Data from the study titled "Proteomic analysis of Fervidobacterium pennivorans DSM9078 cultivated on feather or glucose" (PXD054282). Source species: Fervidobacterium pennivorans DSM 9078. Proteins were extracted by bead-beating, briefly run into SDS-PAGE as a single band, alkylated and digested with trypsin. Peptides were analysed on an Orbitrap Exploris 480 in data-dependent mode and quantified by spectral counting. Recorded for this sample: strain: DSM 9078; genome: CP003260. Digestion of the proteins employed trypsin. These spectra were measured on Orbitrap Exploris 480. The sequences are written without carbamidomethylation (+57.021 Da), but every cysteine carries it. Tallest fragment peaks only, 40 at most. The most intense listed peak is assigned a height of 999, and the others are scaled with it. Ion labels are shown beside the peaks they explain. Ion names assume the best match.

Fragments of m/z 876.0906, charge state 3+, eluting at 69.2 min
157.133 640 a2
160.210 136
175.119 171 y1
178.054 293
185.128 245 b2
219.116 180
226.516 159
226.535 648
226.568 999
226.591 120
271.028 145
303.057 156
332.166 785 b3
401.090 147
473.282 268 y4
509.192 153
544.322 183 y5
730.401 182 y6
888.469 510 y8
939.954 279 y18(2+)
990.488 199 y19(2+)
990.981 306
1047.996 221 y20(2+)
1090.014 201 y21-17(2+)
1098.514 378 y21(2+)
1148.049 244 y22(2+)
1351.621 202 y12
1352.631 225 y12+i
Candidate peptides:
#1 AIM[Oxidation]VTDTGGLGDKSFNDGTWAGIQR | 0.99
Modified residues: oxidation on M3
Formula: C112H176N32O39S
Monoisotopic mass: 2625.2493 Da
Matched intensity: 59%
Bonds covered: 12 of 24
Protein: ABC-type transport system, periplasmic component/surface lipoprotein (Ferpe_0004, H9U9H4)
Location: 22-46
Species: Fervidobacterium pennivorans
Precursor neutral mass: 2625.250 Da
Residues the ladder does not order: A1-I2, G8-K13, S14-D17, G18-T19, G22-Q24